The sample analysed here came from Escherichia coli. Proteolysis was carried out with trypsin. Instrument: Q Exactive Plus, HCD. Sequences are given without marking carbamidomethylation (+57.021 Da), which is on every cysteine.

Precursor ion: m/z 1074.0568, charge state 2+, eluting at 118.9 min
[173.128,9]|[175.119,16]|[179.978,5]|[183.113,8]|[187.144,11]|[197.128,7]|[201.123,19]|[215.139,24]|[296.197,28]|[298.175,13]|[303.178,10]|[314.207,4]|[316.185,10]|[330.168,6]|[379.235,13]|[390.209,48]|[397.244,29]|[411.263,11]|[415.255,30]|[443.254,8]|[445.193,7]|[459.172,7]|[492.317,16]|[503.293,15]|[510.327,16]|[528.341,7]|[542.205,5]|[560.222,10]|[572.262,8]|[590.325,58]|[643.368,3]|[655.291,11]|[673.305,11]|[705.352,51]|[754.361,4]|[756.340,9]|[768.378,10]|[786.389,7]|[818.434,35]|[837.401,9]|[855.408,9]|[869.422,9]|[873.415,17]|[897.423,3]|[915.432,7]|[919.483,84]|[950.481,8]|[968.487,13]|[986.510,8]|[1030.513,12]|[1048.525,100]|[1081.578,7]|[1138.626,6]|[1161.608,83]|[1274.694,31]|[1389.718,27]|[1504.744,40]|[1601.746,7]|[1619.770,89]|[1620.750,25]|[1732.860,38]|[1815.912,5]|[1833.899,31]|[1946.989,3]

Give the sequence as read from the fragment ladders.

The precursor appears at m/z 1074.0568 with charge 2+; its neutral mass is 2146.099 Da.

y series, C-terminal end first, starting from the mass of water plus a proton (19.018):
y1 175.119: +156.101 = R
y2 303.178: +128.059 = Q
y3 390.209: +87.031 = S
y4 503.293: +113.084 = L/I
y5 590.325: +87.032 = S
y6 705.352: +115.027 = D
y7 818.434: +113.082 = L/I
y8 919.483: +101.049 = T
y9 1048.525: +129.042 = E
y10 1161.608: +113.083 = L/I
y11 1274.694: +113.086 = L/I
y12 1389.718: +115.024 = D
y13 1504.744: +115.026 = D
y14 1619.770: +115.026 = D
y15 1732.860: +113.090 = L/I
y16 1833.899: +101.039 = T
y17 1946.989: +113.090 = L/I
From the last y ion to the whole peptide (MH+): 200.12 = a gap that may be L/I + S, or T + V (this step gives no order)

b ions in order from the N-terminus, measured from a proton (1.007):
b2 201.123: +200.116 = a gap that may be L/I + S, or T + V (this step gives no order)
b3 314.207: +113.084 = L/I
b4 415.255: +101.048 = T
b5 528.341: +113.086 = L/I
b6 643.368: +115.027 = D
b8 873.415: +230.047 = maybe D + D
b9 986.510: +113.095 = L/I

From these steps alone: [gap 200.116]LTLDDDLLETLDSLSQR. L is written for L/I.

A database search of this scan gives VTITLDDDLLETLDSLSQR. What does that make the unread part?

Gap 200.116 -> VT (200.116)
Calculated mass 2146.101 Da; observed 2146.099 Da.

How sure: secure, 99%
Fragment matches: a(2) 173.128, y(1) 175.119, b(2)-18 183.113, internal TI-28 187.144, internal TI-18 197.128, b(2) 201.123, internal TI 215.139, b(3)-18 296.197, internal TIT-18 298.175, y(2) 303.178, b(3) 314.207, internal TIT 316.185, internal TLD 330.168, y(3) 390.209, b(4)-18 397.244, b(4) 415.255, internal TLDD 445.193, internal LDDD 459.172, y(4) 503.293, b(5)-18 510.327, b(5) 528.341, y(5) 590.325, b(6) 643.368, y(6) 705.352, y(7) 818.434, b(8)-18 855.408, b(8) 873.415, y(8) 919.483, b(9)-18 968.487, b(9) 986.510, y(9)-18 1030.513, y(9) 1048.525, b(10)-18 1081.578, y(10) 1161.608, y(11) 1274.694, y(12) 1389.718, y(13) 1504.744, y(14) 1619.770, y(15) 1732.860, y(16)-18 1815.912, y(16) 1833.899, y(17) 1946.989